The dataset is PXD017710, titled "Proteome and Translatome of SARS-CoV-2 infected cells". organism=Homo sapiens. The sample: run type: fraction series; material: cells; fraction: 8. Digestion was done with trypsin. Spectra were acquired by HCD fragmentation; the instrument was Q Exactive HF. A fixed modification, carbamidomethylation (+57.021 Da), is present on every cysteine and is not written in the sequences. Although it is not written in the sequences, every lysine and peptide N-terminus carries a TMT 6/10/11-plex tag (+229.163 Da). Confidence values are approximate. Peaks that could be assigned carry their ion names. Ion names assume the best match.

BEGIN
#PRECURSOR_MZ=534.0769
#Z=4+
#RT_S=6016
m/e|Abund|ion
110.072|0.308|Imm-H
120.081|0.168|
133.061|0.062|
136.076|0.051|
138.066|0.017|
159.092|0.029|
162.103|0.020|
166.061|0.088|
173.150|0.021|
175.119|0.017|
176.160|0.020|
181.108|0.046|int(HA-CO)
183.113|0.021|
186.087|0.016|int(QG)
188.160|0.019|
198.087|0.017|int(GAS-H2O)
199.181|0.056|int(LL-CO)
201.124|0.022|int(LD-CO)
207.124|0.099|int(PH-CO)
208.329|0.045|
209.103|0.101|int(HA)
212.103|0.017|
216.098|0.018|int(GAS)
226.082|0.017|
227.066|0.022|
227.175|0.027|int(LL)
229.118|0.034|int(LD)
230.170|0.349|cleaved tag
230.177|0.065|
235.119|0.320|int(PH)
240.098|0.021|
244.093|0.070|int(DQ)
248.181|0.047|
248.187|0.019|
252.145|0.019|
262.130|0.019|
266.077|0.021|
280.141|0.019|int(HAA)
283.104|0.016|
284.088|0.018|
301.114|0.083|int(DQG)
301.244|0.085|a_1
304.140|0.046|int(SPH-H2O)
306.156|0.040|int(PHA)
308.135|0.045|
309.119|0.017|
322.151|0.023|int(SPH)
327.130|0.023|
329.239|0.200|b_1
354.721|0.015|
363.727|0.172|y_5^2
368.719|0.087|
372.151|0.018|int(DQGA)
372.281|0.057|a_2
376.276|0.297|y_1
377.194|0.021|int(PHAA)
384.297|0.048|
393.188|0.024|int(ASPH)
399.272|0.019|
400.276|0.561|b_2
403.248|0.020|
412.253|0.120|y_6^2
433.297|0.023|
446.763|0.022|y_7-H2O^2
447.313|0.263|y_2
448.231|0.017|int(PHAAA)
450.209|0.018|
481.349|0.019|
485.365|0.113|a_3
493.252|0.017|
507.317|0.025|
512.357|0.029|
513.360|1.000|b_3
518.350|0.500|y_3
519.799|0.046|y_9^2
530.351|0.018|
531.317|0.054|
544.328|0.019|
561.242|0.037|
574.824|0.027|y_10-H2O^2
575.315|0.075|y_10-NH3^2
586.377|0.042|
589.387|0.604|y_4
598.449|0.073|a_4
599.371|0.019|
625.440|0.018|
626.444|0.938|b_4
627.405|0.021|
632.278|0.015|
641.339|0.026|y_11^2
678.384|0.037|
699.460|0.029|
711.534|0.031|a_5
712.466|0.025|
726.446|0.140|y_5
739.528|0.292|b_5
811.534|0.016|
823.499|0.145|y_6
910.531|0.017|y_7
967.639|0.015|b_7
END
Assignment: VALLLLDQGASPHAAAK
Confidence: 0.99
Precursor error: +2.9 ppm; Share of listed intensity explained: 82%; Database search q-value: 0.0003; Taxon: Homo sapiens; Precursor neutral mass: 2132.278 Da; Order taken from the database: G9-A10